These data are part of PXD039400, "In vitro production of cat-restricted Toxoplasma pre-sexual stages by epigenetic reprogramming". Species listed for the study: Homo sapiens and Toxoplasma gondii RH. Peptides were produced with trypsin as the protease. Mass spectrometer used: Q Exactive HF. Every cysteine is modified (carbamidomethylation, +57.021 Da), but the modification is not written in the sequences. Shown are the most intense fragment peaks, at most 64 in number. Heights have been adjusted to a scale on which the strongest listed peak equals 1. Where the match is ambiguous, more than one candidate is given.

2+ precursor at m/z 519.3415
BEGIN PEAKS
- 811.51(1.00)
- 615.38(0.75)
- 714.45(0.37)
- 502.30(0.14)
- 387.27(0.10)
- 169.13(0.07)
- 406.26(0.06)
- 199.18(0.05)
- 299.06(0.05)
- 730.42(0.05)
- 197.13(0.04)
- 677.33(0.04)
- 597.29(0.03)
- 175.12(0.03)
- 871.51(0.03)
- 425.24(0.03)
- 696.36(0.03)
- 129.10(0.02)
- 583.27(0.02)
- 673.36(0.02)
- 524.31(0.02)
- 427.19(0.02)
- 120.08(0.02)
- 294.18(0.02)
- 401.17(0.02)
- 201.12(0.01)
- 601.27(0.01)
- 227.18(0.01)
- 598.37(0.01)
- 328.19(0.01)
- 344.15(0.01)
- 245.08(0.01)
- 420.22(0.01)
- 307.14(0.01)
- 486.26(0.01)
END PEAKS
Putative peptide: LIPVLDVLR
Assignment confidence: 99%
Not ruled out: none in contention
Mass error: +3.8 ppm
Intensity explained: 85%
Bond coverage: 6 of 8
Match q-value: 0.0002
Order not fixed by the main ion series: V7-L8
Fragment ions:
175.12 → y1
387.27 → y3
502.30 → y4
615.38 → y5
714.45 → y6
811.51 → y7
406.26 → y7++
227.18 → b2
199.18 → a2
169.13 → PV-CO internal
197.13 → PV internal
328.19 → VLD internal
425.24 → PVLD internal
524.31 → PVLDV internal